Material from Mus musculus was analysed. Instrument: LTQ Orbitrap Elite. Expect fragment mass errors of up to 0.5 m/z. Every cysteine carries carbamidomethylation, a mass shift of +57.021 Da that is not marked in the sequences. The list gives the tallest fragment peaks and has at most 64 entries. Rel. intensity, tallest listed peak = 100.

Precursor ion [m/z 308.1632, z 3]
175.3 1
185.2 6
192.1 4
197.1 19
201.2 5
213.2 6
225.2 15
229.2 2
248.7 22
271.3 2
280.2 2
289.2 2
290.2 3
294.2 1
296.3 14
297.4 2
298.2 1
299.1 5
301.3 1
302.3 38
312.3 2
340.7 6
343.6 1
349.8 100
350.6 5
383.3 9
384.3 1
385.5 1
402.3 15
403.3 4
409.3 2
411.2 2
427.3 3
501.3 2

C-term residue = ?
Arginine [R].

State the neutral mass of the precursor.
The value is 921.468 Da, the product of (m/z − 1.00728) and 3.

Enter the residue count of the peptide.
8 residues long.

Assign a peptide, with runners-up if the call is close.
[Dehydrated]-ELSDIAHR 98%

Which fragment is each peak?
349.8 y6^2+, 302.3 p-H2O^3+, 248.7 y4^2+, 197.1 a2, 225.2 b2, 383.3 y3, 427.3 b4, 409.3 b4-H2O, 384.3 y3 iso1

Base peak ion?
The annotation at m/z 349.8 is y6^2+, which stands for the last 6 residues (SDIAHR), charge 2+.

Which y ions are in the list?
y3, y4 and y6.